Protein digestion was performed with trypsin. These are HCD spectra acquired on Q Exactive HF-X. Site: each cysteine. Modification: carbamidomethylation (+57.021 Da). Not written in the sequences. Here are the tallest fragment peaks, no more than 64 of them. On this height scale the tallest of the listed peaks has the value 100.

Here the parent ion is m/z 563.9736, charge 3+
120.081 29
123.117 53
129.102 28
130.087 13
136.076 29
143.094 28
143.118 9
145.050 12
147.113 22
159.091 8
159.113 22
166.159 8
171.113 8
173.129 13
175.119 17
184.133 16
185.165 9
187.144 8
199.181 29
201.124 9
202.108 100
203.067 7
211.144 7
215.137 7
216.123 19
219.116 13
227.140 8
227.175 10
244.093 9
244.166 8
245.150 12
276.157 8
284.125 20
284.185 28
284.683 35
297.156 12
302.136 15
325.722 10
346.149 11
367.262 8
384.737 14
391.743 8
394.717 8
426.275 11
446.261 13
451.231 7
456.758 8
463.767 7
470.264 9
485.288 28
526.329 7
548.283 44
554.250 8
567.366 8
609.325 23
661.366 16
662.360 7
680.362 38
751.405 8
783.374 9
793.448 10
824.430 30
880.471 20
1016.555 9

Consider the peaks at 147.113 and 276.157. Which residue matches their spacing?
The observed gap, 129.044, agrees with the residue mass of glutamate (E), 129.043.

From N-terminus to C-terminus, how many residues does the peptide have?
A total of 16 residues.

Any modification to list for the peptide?
No modifications to list.

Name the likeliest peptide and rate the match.
IINEPTAASLAYGLEK
Confidence in the match: secure, 99%

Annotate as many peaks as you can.
129.102 = y1-H2O, 130.087 = y1-NH3, 136.076 = Imm-Y, 147.113 = y1, 199.181 = a2, 227.175 = b2, 276.157 = y2, 446.261 = y4, 470.264 = b4, 609.325 = y5, 680.362 = y6, 793.448 = y7, 880.471 = y8

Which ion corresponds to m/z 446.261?
m/z 446.261 = y4; the last 4 residues (GLEK), charge 1+.